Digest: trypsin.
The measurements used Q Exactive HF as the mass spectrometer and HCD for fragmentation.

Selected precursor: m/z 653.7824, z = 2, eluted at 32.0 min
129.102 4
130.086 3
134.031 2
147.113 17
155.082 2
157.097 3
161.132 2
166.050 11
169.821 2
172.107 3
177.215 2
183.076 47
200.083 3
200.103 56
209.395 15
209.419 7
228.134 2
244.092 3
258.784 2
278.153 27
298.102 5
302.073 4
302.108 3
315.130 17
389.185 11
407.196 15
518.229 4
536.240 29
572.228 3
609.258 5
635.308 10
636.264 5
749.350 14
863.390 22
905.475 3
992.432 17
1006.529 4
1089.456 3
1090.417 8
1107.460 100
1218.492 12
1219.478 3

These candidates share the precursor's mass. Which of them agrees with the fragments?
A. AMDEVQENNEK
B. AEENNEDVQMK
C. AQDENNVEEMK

It's C: AQDENNVEEMK.

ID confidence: secure
Assignments: {"y9": 1107.460, "b2": 200.103, "b2-NH3": 183.076, "y4": 536.240, "y2": 278.153, "y7": 863.390, "y1": 147.113, "y8": 992.432, "b3": 315.130, "y3": 407.196, "y6": 749.350, "y10-NH3": 1218.492, "y3-H2O": 389.185, "y5": 635.308, "y10-H2O(2+)": 609.258, "b3-NH3": 298.102, "y4-H2O": 518.229, "y1-H2O": 129.102, "y1-NH3": 130.086, "int. QD": 244.092, "a2": 172.107, "y9-H2O": 1089.456}